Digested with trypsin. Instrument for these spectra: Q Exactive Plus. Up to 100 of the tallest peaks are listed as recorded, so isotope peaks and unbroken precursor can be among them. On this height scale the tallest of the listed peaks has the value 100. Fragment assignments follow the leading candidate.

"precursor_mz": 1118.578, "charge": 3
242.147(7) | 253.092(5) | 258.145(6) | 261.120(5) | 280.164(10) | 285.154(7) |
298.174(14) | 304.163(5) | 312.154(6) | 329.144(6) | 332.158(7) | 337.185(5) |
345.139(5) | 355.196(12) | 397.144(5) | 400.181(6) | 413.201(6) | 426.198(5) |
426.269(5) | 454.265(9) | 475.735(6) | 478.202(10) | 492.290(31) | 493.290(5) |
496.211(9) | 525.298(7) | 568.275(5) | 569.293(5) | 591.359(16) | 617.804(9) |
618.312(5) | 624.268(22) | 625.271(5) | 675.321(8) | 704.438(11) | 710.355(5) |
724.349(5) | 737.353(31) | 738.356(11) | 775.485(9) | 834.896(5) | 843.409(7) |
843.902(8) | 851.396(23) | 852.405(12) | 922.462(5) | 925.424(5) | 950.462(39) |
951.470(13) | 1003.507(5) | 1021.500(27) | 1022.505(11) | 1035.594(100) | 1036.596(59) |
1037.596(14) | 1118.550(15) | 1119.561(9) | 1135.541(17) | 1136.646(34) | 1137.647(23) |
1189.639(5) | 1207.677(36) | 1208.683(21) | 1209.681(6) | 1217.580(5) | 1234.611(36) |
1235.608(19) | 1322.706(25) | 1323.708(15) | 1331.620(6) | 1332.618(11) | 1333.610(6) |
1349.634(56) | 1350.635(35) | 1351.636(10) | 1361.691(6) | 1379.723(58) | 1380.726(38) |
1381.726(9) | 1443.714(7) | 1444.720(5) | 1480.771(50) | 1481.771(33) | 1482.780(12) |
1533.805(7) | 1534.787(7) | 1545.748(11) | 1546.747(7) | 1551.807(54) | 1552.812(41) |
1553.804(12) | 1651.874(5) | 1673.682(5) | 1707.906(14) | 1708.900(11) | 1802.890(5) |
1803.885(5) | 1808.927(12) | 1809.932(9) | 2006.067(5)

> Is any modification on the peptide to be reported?
None to report.

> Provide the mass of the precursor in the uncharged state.
M = (m/z − 1.00728) × 3 = 3352.712 Da.

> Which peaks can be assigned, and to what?
y4 at 492.290 | y5 at 591.359 | y6 at 704.438 | y7 at 775.485 | y9 at 1035.594 | y10 at 1136.646 | y11 at 1207.677 | y12 at 1322.706 | y13 at 1379.723 | y14 at 1480.771 | y15 at 1551.807 | y17 at 1707.906 | b2 at 253.092 | b4 at 397.144 | b5 at 496.211 | b6 at 624.268 | b7 at 737.353 | b8 at 851.396 | b8^2+ at 426.198 | b9 at 950.462 | b9^2+ at 475.735 | b10 at 1021.500 | b11 at 1135.541 | b11^2+ at 568.275 | b12 at 1234.611 | b12^2+ at 617.804 | b13 at 1349.634 | b13^2+ at 675.321 | b15 at 1545.748 | b18 at 1802.890 | y15-H2O at 1533.805 | y15-NH3 at 1534.787 | b5-H2O at 478.202 | b12-NH3 at 1217.580 | b13-H2O at 1331.620 | b13-NH3 at 1332.618 | b17-H2O^2+ at 843.409 | b17-NH3^2+ at 843.902 | QI internal at 242.147 | VTG internal at 258.145 | PY internal at 261.120 | PVT-H2O internal at 280.164 | NVA internal at 285.154 | PVT internal at 298.174 | VGF internal at 304.163 | VDP internal at 312.154 | NVD internal at 329.144 | PYA internal at 332.158 | ATGD internal at 345.139 | PVTG internal at 355.196 | ANVD internal at 400.181 | DPVT internal at 413.201 | PVTGV internal at 454.265 | PVTGVA internal at 525.298 | y4 iso1 at 493.290 | b6 iso1 at 625.271 | b7 iso1 at 738.356 | b8 iso1 at 852.405 | b9 iso1 at 951.470 | b10 iso1 at 1022.505 | y9 iso1 at 1036.596 | y9 iso2 at 1037.596 | y10 iso1 at 1137.647 | y11 iso1 at 1208.683 | y11 iso2 at 1209.681 | b12 iso1 at 1235.608 | y12 iso1 at 1323.708 | b13-NH3 iso1 at 1333.610 | b13 iso1 at 1350.635 | b13 iso2 at 1351.636 | y13 iso1 at 1380.726 | y13 iso2 at 1381.726 | y14 iso1 at 1481.771 | y14 iso2 at 1482.780 | b15 iso1 at 1546.747 | y15 iso1 at 1552.812 | y15 iso2 at 1553.804 | y17 iso1 at 1708.900 | b18 iso1 at 1803.885

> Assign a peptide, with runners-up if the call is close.
DHGSVQINVANVDPVTGVATGDATPYALVGFLR
Est. probability: 99%

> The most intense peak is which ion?
That's y9 at m/z 1035.594, in other words the last 9 residues (PYALVGFLR), charge 1+.

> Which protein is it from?
40S ribosomal protein S21 (PTTT1_LOCUS33654, A0A8J9SAC0), residues 28 to 60.

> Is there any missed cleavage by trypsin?
No.